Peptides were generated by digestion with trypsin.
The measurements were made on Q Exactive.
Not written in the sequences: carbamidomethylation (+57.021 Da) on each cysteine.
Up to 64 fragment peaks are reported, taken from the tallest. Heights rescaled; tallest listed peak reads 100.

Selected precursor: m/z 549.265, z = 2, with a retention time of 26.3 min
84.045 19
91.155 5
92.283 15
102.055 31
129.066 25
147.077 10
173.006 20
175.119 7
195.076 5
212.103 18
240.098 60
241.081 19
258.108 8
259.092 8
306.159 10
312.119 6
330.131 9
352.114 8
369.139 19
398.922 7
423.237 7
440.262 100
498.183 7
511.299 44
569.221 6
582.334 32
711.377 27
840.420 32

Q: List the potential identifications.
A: EQEEAAPPAR
Estimated confidence: 99%
Could also be: none close

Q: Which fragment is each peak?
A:
- 175.119: y1
- 440.262: y4
- 511.299: y5
- 582.334: y6
- 711.377: y7
- 840.420: y8
- 258.108: b2
- 423.237: y4-17
- 240.098: b2-18
- 241.081: b2-17
- 369.139: b3-18
- 498.183: b4-18
- 569.221: b5-18
- 102.055: a1
- 259.092: int(EE)
- 312.119: int(EEA-18)
- 330.131: int(EEA)
- 84.045: Imm-E-18

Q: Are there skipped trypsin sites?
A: No, none.

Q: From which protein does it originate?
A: S1 motif domain-containing protein (THAPSDRAFT_21235, B8BU42, Thalassiosira pseudonana), residues 337 to 346.